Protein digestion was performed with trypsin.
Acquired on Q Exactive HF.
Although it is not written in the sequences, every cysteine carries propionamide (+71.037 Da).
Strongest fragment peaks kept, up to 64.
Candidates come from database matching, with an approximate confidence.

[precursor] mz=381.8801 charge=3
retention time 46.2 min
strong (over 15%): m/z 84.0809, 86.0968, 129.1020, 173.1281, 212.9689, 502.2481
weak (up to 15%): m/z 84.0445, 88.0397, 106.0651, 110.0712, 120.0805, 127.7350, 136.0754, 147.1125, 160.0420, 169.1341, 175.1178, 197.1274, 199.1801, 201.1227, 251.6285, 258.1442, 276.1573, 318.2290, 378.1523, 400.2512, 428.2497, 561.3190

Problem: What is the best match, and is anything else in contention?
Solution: ISGLGLTPEEK
Est. probability: 0.99

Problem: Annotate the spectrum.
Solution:
86.0968 Imm-L/I
173.1281 a2
129.1020 y1-H2O
502.2481 y4
84.0809 Imm-K-NH3
147.1125 y1
201.1227 b2
428.2497 b5
276.1573 y2
84.0445 Imm-E-H2O
251.6285 y4(2+)
400.2512 a5
258.1442 b3

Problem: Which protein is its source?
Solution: Apoptosis-inducing factor 1, mitochondrial (AIFM1, A0AAA9SP56), residues 99 to 109.

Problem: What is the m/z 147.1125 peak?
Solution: The annotation at m/z 147.1125 is y1, which stands for the last residue (K), charge 1+.

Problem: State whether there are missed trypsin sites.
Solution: None present.